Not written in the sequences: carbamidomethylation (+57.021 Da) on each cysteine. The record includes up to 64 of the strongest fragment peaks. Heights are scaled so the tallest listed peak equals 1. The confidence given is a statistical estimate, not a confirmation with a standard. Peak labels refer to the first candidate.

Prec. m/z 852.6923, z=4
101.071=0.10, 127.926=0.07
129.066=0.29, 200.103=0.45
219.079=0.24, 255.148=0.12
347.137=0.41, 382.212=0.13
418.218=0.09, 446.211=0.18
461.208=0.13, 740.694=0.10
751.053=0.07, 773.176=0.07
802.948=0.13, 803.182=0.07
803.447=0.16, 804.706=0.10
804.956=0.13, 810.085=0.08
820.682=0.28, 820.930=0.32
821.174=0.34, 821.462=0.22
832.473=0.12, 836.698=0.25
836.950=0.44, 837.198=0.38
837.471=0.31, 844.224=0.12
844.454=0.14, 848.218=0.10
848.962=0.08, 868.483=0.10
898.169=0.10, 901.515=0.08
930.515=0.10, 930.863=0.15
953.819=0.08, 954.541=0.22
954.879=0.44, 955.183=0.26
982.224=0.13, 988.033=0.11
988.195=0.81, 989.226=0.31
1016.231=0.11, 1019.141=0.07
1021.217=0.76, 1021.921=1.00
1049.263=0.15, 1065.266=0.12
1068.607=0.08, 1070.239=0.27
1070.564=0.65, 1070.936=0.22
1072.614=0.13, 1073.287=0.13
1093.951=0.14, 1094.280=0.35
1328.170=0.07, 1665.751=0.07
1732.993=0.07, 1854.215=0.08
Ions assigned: 930.515 -> y15++ | 988.195 -> y25+++ | 1021.217 -> y26+++ +V | 1070.239 -> y27+++ +M[Oxidation] | 820.682 -> y28++++ +A | 129.066 -> b2 +GA | 200.103 -> b3 +A | 347.137 -> b4 +M[Oxidation] | 446.211 -> b5 +V | 382.212 -> b5-CH4SO | 101.071 -> a2 | 836.698 -> prec-CH4SO++++ | 820.930 -> y28++++ 13C | 821.174 -> y28++++ 13C2 | 836.950 -> prec-CH4SO++++ 13C | 837.198 -> prec-CH4SO++++ 13C2 | 1070.564 -> y27+++ 13C
Likeliest peptide: GAAM[Oxidation]VTAVAYRLAEQHRQIEETLAHFHLTK (possible, 60%); or none of these (possible, 40%)

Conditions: Taxonomy: Homo sapiens. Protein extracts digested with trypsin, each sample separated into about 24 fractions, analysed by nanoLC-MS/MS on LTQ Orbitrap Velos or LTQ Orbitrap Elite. Protease for the digest: trypsin. Fragmentation used: HCD.